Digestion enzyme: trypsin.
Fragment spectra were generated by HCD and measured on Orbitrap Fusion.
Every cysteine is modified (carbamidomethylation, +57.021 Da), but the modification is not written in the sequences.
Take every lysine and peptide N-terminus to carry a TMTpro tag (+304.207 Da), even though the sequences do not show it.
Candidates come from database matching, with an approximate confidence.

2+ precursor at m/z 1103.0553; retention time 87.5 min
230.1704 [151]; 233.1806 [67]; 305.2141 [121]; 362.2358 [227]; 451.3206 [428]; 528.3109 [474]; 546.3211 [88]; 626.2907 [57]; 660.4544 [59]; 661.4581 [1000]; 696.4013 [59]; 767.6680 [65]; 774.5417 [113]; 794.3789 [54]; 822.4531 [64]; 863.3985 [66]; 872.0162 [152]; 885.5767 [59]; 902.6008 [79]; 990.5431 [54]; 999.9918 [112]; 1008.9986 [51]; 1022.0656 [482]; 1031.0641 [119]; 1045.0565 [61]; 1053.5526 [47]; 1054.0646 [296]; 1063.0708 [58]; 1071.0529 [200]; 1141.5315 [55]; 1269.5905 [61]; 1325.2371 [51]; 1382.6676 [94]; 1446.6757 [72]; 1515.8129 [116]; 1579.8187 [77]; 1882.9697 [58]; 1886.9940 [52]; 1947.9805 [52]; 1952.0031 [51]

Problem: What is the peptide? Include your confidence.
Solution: GPS[Phospho]PASCM[Oxidation]DQLPIK
Reliability: 99%

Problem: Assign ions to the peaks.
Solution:
- 305.2141: cleaved tag
- 362.2358: b1
- 451.3206: y1
- 528.3109: b3-H3PO4
- 626.2907: b3
- 661.4581: y3
- 696.4013: b5-H3PO4
- 774.5417: y4
- 794.3789: b5
- 863.3985: b6-H2O
- 885.5767: y5-NH3
- 902.6008: y5
- 1054.0646: prec-H3PO4++
- 1071.0529: prec-CH4SO++
- 1446.6757: b11-H3PO4
- 1515.8129: y11-CH4SO
- 1579.8187: y11

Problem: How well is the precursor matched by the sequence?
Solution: +4.2 ppm, based on a calculated m/z of 1103.0507.